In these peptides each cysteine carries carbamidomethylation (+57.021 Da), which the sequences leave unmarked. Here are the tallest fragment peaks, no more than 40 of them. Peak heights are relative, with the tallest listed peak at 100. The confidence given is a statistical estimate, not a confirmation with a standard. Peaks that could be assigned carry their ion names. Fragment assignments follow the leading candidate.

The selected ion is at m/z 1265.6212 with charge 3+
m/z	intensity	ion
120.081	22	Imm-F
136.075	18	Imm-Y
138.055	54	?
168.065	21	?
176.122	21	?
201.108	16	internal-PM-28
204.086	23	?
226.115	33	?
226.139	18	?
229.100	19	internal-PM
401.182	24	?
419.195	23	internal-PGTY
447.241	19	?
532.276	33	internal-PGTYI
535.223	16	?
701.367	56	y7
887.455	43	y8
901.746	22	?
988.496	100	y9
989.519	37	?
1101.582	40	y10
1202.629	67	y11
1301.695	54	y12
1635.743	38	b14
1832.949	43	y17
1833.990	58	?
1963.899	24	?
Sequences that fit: {"QKDLGDGVYGFEYYPMVPGTYIVTITWGGQNIGR": "60%"}
Precursor neutral mass: 3793.842 Da

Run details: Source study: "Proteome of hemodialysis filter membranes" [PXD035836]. Taxonomy: Homo sapiens. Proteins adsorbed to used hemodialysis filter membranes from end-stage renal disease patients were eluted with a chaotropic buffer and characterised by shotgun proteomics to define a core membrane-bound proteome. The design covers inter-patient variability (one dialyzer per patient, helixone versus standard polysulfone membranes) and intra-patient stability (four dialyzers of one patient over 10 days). Experimental condition: material: hemodialysis membrane eluate; clinical group: end stage renal disease; treatment: hemodialysis; extract: chaotropic buffer elution; time: day 9; method: Orbitrap Exploris 480 with FAIMS. Peptides were generated by digestion with trypsin. Ion dissociation was performed by HCD.